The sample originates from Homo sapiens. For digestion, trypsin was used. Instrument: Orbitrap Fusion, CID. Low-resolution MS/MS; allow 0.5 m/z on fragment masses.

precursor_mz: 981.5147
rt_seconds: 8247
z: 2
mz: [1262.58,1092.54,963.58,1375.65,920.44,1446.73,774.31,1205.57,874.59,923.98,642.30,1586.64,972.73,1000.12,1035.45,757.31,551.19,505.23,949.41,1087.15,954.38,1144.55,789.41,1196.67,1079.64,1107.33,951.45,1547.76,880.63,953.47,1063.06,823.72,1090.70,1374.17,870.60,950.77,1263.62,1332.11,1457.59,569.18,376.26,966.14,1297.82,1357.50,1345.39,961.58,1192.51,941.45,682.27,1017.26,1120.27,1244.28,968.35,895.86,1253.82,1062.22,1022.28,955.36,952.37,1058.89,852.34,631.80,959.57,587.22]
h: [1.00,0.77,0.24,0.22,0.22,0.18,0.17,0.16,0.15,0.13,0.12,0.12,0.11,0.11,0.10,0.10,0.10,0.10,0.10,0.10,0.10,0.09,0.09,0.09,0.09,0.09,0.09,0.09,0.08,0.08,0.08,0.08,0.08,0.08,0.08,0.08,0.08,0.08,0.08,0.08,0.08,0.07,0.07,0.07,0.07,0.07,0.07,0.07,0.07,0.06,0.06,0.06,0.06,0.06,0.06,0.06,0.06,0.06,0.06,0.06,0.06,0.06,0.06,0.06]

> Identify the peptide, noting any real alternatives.
DVTVTAIGIGDMFHEK(tmt)
Match probability: 99%

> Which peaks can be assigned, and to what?
y1 = 376.26 | y2 = 505.23 | b6-H2O = 569.18 | b6 = 587.22 | y9²⁺ = 631.80 | y3 = 642.30 | b7-H2O = 682.27 | b8 = 757.31 | y12²⁺ = 774.31 | y4 = 789.41 | b9-H2O = 852.34 | b9 = 870.60 | y14²⁺ = 874.59 | y5 = 920.44 | y15²⁺ = 923.98 | p-H2O²⁺ = 972.73 | y6 = 1035.45 | y7 = 1092.54 | y8 = 1205.57 | y9 = 1262.58 | y9 isotope = 1263.62 | y10 = 1375.65 | y11 = 1446.73 | b14 = 1457.59 | y12 = 1547.76 | b15 = 1586.64

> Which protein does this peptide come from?
Collagen alpha-2(VI) chain (COL6A2, P12110), residues 751 to 766.

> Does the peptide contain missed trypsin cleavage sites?
Count: 0.

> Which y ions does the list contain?
y1, y2, y3, y4, y5, y6, y7, y8, y9, y10, y11, y12, y14 and y15.

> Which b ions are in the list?
b6, b8, b9, b14 and b15.